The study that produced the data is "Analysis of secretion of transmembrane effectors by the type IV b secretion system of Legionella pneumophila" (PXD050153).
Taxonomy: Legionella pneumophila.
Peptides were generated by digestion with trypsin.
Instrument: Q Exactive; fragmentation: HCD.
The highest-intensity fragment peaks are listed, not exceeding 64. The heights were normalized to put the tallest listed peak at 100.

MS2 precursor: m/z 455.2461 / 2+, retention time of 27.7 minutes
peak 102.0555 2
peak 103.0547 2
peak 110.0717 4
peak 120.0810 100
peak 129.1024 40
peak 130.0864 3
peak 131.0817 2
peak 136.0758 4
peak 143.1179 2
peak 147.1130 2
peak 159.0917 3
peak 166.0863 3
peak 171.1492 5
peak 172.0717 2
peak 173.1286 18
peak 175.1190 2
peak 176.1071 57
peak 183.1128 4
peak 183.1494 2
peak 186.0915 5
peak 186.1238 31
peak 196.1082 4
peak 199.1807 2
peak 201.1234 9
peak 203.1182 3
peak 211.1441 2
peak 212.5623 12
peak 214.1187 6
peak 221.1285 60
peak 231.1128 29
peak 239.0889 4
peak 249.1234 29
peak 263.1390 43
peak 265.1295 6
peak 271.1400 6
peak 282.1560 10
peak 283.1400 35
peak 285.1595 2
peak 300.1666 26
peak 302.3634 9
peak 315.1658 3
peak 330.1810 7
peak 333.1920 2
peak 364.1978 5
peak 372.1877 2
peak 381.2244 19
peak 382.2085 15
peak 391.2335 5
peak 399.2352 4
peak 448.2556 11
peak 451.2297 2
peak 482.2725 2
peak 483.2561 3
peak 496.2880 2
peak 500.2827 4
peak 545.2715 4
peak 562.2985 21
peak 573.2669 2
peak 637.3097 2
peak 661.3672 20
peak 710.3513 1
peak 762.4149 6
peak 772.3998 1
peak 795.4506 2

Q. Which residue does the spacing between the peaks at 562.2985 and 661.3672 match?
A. Here the gap is 99.0687, a match for valine (V) with its residue mass of 99.0684.

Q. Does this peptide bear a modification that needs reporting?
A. No modification to report.

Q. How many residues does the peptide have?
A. 8 amino acid residues.

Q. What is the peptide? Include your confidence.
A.
#1 FTVNGKPF, probability 99%

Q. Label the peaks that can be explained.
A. {"120.0810": "imm. F", "221.1285": "a2", "263.1390": "y2", "186.1238": "internal GK", "231.1128": "b2-18", "249.1234": "b2", "300.1666": "internal NGK", "562.2985": "y5", "661.3672": "y6", "173.1286": "internal TV-28", "448.2556": "y4", "201.1234": "internal TV", "330.1810": "b3-18", "762.4149": "y7", "214.1187": "internal VN", "271.1400": "internal VNG", "391.2335": "y3", "545.2715": "y5-17", "183.1128": "internal TV-18", "399.2352": "internal VNGK", "315.1658": "internal TVN", "166.0863": "y1", "172.0717": "internal NG", "372.1877": "internal TVNG"}

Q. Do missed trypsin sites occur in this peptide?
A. No, none.